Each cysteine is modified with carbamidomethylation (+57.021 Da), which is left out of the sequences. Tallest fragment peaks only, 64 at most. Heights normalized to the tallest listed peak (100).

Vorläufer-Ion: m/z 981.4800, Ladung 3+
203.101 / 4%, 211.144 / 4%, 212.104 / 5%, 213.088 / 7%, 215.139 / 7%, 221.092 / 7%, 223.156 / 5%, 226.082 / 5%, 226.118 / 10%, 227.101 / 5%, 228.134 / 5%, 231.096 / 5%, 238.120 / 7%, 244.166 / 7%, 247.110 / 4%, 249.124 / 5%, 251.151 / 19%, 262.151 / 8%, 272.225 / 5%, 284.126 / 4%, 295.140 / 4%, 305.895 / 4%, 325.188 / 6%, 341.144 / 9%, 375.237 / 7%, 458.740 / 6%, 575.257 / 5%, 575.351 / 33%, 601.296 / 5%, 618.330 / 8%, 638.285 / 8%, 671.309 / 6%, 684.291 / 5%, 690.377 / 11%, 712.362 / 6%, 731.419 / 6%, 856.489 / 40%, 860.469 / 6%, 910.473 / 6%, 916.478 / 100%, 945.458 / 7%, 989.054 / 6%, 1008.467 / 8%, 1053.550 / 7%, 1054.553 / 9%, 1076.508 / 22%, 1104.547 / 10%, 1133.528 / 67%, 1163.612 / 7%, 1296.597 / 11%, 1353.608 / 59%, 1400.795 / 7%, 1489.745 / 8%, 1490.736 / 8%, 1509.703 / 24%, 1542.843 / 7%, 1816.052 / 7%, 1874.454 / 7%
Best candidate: KDFNLLEQTETLGVGYGCPEDSLISR at M+1
Assignment confidence: 0.70
Also possible: KDFNLLEQ(+0.98)TETLGVGYGCPEDSLISR (0.20)
Protein match: Laminin subunit alpha-4 (LAMA4, Q16363) | Residues: 1210-1235 | Species: Homo sapiens | Precursor neutral mass: 2941.418 Da (M+1 peak)
Peaks accounted for for the first candidate: y8 916.478; y10 1133.528; y12 1353.608; y5 575.351; y14 1509.703; y9 1076.508; y6 690.377; y11 1296.597; b2-H2O 226.118; y2 262.151; b5 618.330; b13 M+1 1490.736; b13 1489.745; y3 375.237; GY internal 221.092; TE-H2O internal 213.088; TL internal 215.139; y8^2 458.740; b6 731.419; b5-NH3 601.296; TE internal 231.096; b2-NH3 227.101; NL internal 228.134; TE-CO internal 203.101

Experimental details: Origin (species): Homo sapiens. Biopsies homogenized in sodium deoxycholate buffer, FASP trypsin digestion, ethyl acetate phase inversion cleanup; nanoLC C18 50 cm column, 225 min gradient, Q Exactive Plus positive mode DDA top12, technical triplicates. Recorded for this sample: material: colon mucosa biopsy (sigmoid); clinical group: ulcerative colitis (non-inflamed tissue); method: nanoLC C18, Q Exactive Plus, positive DDA, label-free. Digestion enzyme: trypsin. Fragmented using HCD.